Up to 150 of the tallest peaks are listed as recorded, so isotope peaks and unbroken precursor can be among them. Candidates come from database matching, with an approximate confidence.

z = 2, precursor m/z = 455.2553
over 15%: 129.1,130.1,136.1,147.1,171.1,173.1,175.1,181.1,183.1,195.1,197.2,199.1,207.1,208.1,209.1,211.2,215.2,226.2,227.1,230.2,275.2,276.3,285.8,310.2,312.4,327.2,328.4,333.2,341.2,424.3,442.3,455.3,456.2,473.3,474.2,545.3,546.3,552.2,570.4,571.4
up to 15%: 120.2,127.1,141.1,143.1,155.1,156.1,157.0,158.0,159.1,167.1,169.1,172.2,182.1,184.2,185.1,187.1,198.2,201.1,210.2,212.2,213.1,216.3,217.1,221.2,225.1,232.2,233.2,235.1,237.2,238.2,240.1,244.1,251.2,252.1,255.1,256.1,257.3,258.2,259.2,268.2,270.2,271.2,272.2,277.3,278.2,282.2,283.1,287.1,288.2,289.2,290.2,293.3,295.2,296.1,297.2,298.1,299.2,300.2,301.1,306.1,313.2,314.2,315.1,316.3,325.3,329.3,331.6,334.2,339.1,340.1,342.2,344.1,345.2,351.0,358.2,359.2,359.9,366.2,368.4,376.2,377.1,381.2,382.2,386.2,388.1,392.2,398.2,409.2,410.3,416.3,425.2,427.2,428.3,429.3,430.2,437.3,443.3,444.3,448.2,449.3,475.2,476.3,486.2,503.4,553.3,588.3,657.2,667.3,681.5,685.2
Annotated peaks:
147.1: y1
275.2: y2
376.2: y3
473.3: y4
570.4: y5
285.8: y5^2+
211.2: b2
340.1: b3
437.3: b4
129.1: y1-H2O
681.5: y6-H2O
183.1: a2
474.2: y4 iso1
571.4: y5 iso1
Possible sequences:
1) [Ammonia-loss]-QVEPPTKK | 99%
Theoretical neutral mass: 908.4967 Da | Mass error: -0.8 ppm | Explained intensity: 24% | Source protein: Elongation factor 1-delta (Eef1d, P57776) | Protein's organism: Mus musculus

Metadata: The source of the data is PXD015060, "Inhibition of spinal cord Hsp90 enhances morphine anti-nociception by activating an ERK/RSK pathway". Organism of origin: Mus musculus. Sample conditions: material: spinal cord lysate; extract: SDS-PAGE gel slice, in-gel trypsin digest. What were the spectra measured on? Orbitrap Fusion Lumos. Fragment m/z values are accurate only to about 0.5.